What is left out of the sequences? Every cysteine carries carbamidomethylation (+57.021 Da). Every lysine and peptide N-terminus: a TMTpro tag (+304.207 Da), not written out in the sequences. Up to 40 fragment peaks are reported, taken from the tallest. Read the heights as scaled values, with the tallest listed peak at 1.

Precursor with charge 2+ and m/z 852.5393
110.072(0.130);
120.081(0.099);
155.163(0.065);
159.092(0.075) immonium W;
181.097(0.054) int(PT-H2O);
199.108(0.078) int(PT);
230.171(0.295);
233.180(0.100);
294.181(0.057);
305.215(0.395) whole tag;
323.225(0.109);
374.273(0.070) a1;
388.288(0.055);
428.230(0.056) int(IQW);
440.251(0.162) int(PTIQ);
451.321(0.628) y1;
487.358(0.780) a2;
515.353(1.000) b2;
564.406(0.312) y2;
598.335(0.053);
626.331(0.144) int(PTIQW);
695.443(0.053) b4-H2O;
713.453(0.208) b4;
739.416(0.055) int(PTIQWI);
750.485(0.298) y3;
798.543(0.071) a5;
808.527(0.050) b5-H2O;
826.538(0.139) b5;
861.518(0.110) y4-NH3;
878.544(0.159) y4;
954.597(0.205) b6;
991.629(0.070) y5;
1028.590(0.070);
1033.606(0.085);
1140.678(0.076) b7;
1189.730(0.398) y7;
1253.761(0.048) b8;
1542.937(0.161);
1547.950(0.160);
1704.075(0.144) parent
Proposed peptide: PIPTIQWIK [high, 99%]
PTMs: only the fixed ones; Precursor mass error: +0.6 ppm; Share of listed intensity explained: 80%; Cleavages seen: 6 of 8; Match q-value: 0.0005; Precursor neutral mass: 1703.064 Da

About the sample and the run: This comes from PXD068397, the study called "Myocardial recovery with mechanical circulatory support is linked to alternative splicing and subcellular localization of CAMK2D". The sample originates from Homo sapiens. Proteolysis was carried out with trypsin. Spectrometer: Q Exactive HF-X. The peak lists were processed by MaxQuant, which moves fragments of known charge to their 1+ m/z.